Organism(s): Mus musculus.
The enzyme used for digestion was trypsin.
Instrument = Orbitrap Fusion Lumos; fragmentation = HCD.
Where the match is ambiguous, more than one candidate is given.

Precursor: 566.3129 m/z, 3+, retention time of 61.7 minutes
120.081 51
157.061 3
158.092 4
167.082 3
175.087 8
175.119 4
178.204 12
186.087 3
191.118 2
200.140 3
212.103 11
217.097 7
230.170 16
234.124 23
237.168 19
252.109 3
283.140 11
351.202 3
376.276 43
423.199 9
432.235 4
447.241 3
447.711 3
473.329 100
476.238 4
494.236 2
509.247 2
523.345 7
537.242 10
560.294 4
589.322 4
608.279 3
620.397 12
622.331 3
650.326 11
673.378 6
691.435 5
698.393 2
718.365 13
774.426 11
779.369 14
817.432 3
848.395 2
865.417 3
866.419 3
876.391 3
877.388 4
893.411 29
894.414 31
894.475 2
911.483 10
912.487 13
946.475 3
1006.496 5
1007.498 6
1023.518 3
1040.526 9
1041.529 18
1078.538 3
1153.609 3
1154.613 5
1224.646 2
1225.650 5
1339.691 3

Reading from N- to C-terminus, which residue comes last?
That is lysine (K).

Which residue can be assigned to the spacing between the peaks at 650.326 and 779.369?
Peak-to-peak difference 129.043; matches glutamate (E), residue mass 129.043.

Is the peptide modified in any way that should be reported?
Reportable modification: yes; a TMT 6/10/11-plex tag on K13.

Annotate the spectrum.
120.081 = Imm-F; 212.103 = b4^2; 230.170 = whole tag; 237.168 = y2^2; 252.109 = int(HN); 376.276 = y1; 423.199 = b4; 473.329 = y2; 494.236 = int(HNLE); 509.247 = a5; 537.242 = b5; 620.397 = y3; 622.331 = a6; 650.326 = b6; 691.435 = y4; 779.369 = b7; 865.417 = a8; 876.391 = b8-17; 893.411 = b8; 894.414 = b8 13C; 1006.496 = b9; 1007.498 = b9 13C

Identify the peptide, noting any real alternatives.
1. DGIHNLENIAFPK[TMT6plex]	confident